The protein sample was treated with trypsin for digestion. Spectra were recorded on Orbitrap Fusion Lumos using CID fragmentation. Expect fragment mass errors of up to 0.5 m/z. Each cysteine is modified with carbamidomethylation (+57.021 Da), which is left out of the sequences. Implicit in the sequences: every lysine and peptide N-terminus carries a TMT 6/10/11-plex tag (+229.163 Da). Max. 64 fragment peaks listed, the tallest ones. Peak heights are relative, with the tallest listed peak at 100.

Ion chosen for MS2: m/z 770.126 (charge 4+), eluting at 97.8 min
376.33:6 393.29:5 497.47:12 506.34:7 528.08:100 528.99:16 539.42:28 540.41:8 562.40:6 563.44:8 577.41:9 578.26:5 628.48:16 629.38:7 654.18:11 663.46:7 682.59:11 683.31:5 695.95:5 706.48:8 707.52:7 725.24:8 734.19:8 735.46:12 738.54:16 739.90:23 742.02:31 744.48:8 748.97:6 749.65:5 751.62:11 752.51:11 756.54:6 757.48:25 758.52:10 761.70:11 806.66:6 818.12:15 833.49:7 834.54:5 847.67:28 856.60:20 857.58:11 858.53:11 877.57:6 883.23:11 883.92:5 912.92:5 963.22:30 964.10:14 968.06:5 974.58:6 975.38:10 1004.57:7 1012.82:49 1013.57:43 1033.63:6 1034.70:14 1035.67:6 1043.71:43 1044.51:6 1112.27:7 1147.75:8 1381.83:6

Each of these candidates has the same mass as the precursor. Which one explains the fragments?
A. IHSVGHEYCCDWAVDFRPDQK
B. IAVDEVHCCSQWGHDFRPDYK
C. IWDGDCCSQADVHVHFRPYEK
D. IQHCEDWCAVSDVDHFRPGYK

Which one? B, IAVDEVHCCSQWGHDFRPDYK.

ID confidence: 99%
Peak labels:
376.33	y1+
497.47	b7++
528.08	y6++
539.42	y2+
540.41	y2+ iso1
577.41	b8++
628.48	b4+
629.38	b4+ iso1
654.18	y8++
682.59	y9++
751.62	y4+
757.48	b5+
758.52	b5+ iso1
856.60	b6+
857.58	b6+ iso1
877.57	b13-H2O++
883.23	y12++
963.22	y13++
1012.82	b15++